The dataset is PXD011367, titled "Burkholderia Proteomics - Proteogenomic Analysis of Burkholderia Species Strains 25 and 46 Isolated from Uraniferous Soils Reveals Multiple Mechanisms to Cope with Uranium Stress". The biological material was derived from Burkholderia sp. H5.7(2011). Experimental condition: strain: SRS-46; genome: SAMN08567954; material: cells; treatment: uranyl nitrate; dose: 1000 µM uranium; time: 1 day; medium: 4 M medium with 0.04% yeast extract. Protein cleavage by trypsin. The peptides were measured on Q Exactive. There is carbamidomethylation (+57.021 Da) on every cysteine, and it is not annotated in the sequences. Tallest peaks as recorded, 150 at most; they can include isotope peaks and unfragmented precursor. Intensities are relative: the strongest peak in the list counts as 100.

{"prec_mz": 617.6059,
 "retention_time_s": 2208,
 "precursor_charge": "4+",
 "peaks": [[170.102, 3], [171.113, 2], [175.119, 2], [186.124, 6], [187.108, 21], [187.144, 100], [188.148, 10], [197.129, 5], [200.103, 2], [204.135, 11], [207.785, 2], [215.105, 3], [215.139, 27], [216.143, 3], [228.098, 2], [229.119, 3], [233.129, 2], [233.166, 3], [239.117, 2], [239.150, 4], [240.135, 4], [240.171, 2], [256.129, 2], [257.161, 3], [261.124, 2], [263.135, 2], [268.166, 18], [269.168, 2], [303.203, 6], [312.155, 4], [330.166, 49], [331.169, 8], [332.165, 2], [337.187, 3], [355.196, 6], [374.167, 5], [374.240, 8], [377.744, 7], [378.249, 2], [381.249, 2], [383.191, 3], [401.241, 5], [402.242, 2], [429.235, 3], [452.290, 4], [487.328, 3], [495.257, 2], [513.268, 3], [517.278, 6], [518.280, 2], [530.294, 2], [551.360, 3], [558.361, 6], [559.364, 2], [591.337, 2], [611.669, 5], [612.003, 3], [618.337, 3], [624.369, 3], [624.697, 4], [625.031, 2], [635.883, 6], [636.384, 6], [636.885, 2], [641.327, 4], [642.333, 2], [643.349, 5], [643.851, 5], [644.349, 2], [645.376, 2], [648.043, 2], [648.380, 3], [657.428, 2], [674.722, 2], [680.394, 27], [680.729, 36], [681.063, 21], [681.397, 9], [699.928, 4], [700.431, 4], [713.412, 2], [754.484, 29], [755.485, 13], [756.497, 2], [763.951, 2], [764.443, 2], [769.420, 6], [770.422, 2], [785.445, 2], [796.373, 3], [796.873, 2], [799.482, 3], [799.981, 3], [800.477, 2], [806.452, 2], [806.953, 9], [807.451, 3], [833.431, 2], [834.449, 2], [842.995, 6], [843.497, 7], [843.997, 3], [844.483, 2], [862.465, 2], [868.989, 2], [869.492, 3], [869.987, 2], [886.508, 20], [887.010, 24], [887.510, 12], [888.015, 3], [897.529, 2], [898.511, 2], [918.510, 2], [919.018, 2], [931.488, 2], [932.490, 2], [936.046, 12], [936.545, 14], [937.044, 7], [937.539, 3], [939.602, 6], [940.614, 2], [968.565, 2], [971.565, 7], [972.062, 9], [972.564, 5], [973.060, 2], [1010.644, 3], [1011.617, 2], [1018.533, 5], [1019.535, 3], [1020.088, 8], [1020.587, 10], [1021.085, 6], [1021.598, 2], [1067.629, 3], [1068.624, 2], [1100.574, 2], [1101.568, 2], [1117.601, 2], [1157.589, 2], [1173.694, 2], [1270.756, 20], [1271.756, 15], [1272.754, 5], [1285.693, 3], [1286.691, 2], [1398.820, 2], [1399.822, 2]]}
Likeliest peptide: TLDVPAVSSAQKPYAGKPVAIAVGK (99%)
PTMs: none
Chemical formula: C112H187N29O33
Monoisotopic mass: 2466.3846 Da
Error: +4.0 ppm
Bonds covered: 21 of 24
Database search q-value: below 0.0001
Stretches of unproven order: T1-L2, G16-K17, G24-K25
Fragment annotation:
171.113: internal AV
186.124: y2-H2O
187.108: y2-NH3
187.144: a2
188.148: a2 iso1
197.129: b2-H2O
200.103: internal AQ
204.135: y2
215.105: internal DV
215.139: b2
216.143: b2 iso1
229.119: internal LD
233.129: internal PY-CO
257.161: internal QK
261.124: internal PY
268.166: internal VPA
269.168: internal VPA iso1
303.203: y3
312.155: b3-H2O
330.166: b3
331.169: b3 iso1
355.196: internal PAVS
374.167: internal SSAQ
374.240: y4
377.744: y8^2
378.249: y8^2 iso1
381.249: internal PVAI
383.191: internal DVPA
401.241: a4
402.242: a4 iso1
429.235: b4
452.290: internal PVAIA
487.328: y5
513.268: internal PAVSSA
517.278: internal QKPY
518.280: internal QKPY iso1
551.360: internal PVAIAV
558.361: y6
559.364: y6 iso1
591.337: y18^3
624.369: y19^3
635.883: y13^2
636.384: y13^2 iso1
636.885: y13^2 iso2
648.043: y20^3
648.380: y20^3 iso1
657.428: y7
680.394: y21^3
680.729: y21^3 iso1
681.063: y21^3 iso2
681.397: y21^3 iso3
699.928: y14^2
700.431: y14^2 iso1
713.412: y22^3
754.484: y8
755.485: y8 iso1
763.951: y15^2
799.482: y16^2
799.981: y16^2 iso1
800.477: y16^2 iso2
842.995: y17^2
843.497: y17^2 iso1
843.997: y17^2 iso2
886.508: y18^2
887.010: y18^2 iso1
887.510: y18^2 iso2
888.015: y18^2 iso3
936.046: y19^2
936.545: y19^2 iso1
937.044: y19^2 iso2
937.539: y19^2 iso3
939.602: y10
971.565: y20^2
972.062: y20^2 iso1
972.564: y20^2 iso2
973.060: y20^2 iso3
1010.644: y11
1020.088: y21^2
1020.587: y21^2 iso1
1021.085: y21^2 iso2
1173.694: y12
1270.756: y13
1271.756: y13 iso1
1272.754: y13 iso2